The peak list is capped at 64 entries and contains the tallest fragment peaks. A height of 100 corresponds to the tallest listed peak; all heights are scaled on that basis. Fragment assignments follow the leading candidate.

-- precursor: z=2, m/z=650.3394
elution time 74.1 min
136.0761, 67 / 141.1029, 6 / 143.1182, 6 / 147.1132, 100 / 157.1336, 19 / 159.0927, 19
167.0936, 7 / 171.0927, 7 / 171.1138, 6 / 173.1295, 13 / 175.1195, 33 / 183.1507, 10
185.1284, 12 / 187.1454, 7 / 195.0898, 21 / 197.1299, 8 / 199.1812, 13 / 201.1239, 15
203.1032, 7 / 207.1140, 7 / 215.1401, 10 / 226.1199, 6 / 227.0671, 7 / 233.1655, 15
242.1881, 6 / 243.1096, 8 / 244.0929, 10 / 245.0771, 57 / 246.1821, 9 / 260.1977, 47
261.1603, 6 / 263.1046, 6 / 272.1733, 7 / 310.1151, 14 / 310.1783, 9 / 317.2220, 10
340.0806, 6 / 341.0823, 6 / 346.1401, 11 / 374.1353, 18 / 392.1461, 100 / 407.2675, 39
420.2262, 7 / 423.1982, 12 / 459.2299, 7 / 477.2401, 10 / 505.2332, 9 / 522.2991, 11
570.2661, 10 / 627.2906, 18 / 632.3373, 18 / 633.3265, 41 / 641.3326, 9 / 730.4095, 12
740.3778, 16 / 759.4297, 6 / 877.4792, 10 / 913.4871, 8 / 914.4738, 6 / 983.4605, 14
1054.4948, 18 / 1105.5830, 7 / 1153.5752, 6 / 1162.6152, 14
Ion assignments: 147.1132 -> y1; 167.0936 -> a2; 195.0898 -> b2; 246.1821 -> y2; 310.1151 -> b3; 317.2220 -> y3; 423.1982 -> b4; 570.2661 -> b5; 627.2906 -> b6; 641.3326 -> precursor-H2O^2+; 730.4095 -> y7; 740.3778 -> b7; 877.4792 -> y8; 983.4605 -> b9; 1054.4948 -> b10; 1105.5830 -> y10; 1153.5752 -> b11; 1162.6152 -> y11
Proposed peptide: HGDLFGLQDAVK (99%)
PTMs: none
Formula: C58H90N16O18
Calculated monoisotopic mass: 1298.6619 Da
Precursor mass error: +1.8 ppm
Explained intensity: 29%
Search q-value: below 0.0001
Protein's organism: Bombyx mori
Precursor neutral mass: 1298.664 Da
Residues whose order the peaks leave open: Q8-D9

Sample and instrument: Species: Bombyx mori. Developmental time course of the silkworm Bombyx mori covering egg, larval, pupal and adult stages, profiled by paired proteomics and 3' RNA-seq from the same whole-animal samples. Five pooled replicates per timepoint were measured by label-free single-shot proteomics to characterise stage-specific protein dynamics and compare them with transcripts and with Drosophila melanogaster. The sample: material: whole animal; time: pupa, day 3 post-pupation; stage: pupa. Proteolysis: trypsin. The mass spectrometer used was Orbitrap Exploris 480, with HCD as the fragmentation method.